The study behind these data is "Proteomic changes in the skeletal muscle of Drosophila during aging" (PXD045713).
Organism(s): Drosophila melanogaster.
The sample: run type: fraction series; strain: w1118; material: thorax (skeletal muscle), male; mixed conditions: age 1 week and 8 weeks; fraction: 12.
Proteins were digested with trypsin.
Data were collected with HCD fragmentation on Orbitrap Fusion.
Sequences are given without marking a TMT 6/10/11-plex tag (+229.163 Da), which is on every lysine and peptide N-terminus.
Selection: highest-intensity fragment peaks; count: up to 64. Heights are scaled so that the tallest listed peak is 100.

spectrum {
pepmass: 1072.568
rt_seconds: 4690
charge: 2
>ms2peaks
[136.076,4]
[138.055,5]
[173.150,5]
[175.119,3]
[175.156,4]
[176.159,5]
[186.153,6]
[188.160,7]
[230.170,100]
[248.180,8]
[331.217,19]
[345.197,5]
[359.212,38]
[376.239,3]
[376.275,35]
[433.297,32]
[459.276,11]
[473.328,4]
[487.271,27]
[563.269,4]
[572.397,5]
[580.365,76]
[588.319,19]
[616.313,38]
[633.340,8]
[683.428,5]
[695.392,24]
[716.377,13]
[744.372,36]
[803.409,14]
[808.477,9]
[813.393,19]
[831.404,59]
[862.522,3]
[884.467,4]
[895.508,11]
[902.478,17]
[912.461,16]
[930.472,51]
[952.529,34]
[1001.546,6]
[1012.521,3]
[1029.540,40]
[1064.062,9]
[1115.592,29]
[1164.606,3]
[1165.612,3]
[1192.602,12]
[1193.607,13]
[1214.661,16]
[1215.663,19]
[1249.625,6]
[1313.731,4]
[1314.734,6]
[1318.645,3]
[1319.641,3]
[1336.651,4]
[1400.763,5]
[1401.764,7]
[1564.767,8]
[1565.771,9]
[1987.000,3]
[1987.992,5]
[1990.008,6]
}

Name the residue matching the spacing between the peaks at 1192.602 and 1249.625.
The gap is 57.023, which matches glycine (G), residue mass 57.021.

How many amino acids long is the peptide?
15 residues in total.

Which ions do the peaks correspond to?
immonium Y 136.08 | cleaved tag 230.17 | a1 331.22 | b1 359.21 | y1 376.28 | y2 433.30 | a2 459.28 | b2 487.27 | y3 580.37 | a3 588.32 | b3 616.31 | y4 695.39 | a4 716.38 | b4 744.37 | a5 803.41 | y5 808.48 | b5-H2O 813.39 | b5 831.40 | y6 895.51 | a6 902.48 | b6-H2O 912.46 | b6 930.47 | y7 952.53 | a7 1001.55 | b7-NH3 1012.52 | b7 1029.54 | precursor-NH3²⁺ 1064.06 | y8 1115.59 | a8 1164.61 | a8 isotope 1165.61 | b8 1192.60 | b8 isotope 1193.61 | y9 1214.66 | y9 isotope 1215.66 | b9 1249.63 | y10 1313.73 | y10 isotope 1314.73 | b10-H2O 1318.65 | b10-NH3 1319.64 | b10 1336.65 | y11 1400.76 | y11 isotope 1401.76 | b12 1564.77 | b12 isotope 1565.77

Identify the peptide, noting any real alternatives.
1. EQEQSVVYGSIDFGK	confident, 99%

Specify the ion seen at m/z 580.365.
m/z 580.365 = y3; the last 3 residues (FGK), charge 1+.